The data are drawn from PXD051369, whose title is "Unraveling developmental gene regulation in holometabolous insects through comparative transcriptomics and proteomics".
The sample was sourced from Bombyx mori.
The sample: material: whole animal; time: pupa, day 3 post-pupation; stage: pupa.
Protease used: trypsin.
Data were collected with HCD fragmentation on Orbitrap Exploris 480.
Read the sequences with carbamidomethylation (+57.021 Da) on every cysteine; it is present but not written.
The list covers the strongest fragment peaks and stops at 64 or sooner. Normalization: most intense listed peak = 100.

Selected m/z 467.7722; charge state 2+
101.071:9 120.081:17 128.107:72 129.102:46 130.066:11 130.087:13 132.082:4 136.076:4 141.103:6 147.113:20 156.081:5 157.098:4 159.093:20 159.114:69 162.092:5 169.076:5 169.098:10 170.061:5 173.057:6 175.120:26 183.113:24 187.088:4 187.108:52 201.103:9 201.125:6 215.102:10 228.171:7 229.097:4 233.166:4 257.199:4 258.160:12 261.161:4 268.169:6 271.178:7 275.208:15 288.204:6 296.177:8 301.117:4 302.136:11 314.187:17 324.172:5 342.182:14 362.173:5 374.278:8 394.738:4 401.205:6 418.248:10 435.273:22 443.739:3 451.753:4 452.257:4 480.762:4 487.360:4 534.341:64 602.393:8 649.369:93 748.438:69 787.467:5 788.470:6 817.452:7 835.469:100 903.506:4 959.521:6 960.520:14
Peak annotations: 835.469 (y7), 649.369 (y5), 159.114 (a2), 748.438 (y6), 534.341 (y4), 187.108 (b2), 175.120 (y1), 435.273 (y3), 120.081 (immonium F), 302.136 (internal-SVD), 418.248 (y3-NH3), 215.102 (internal-VD), 169.098 (b2-H2O), 817.452 (y7-H2O), 271.178 (y2-NH3), 288.204 (y2), 268.169 (b3-H2O), 401.205 (b4), 362.173 (internal-DVF), 261.161 (internal-FL), 233.166 (internal-FL-CO)
Candidate sequences:
  VSVDVFLR (confidence 0.99)
Calculated monoisotopic mass: 933.5284 Da
Explained intensity: 57%
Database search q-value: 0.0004
From protein: Cameo1 (Cameo1, D2KXB2)
Taxon: Bombyx mori
Neutral mass: 933.530 Da
Order not shown by the fragments: none